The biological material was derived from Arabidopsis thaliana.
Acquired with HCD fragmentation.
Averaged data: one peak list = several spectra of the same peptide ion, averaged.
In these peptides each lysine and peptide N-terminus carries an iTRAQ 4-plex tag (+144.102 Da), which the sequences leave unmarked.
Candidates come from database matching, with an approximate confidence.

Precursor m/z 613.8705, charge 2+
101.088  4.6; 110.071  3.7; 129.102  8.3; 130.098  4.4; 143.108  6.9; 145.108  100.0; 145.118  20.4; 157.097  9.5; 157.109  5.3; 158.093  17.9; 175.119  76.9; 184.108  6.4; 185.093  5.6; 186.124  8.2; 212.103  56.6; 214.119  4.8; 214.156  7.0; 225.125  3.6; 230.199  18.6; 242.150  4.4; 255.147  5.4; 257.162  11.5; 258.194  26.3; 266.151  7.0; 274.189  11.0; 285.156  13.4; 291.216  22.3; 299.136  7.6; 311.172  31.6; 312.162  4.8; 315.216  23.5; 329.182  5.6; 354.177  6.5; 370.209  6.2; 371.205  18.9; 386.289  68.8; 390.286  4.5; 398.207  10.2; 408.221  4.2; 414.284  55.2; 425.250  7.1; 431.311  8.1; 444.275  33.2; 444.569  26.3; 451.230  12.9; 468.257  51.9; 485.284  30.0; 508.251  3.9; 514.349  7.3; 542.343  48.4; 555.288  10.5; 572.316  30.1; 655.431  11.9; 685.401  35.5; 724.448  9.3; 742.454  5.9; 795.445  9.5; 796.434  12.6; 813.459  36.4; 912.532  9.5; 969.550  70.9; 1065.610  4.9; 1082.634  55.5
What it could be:
- IGVQLSPNVR [very high, 99%]
Modified residues: only the fixed ones | Molecular formula: C51[13C]3H95N16[15N]O15 | Intensity explained: 79% | Bonds covered: 8 of 9 | Order not shown by the fragments: P7-N8
Identified fragments: 129.102 int(GV-CO) | 145.108 whole tag | 157.097 int(GV) | 157.109 y1-H2O | 158.093 y1-NH3 | 175.119 y1 | 184.108 int(PN-CO) | 185.093 int(SP) | 186.124 int(NV-CO) | 212.103 int(PN) | 214.119 int(NV) | 214.156 int(QL-CO) | 230.199 a1 | 242.150 int(QL) | 257.162 y2-NH3 | 258.194 b1 | 274.189 y2 | 285.156 int(GVQ) | 299.136 int(SPN) | 311.172 int(PNV) | 315.216 b2 | 329.182 int(QLS) | 371.205 y3-NH3 | 386.289 a3 | 398.207 int(SPNV) | 414.284 b3 | 468.257 y4-NH3 | 485.284 y4 | 514.349 a4 | 542.343 b4 | 555.288 y5-NH3 | 572.316 y5 | 655.431 b5 | 685.401 y6 | 724.448 b6-H2O | 742.454 b6 | 795.445 y7-H2O | 796.434 y7-NH3 | 813.459 y7 | 912.532 y8 | 969.550 y9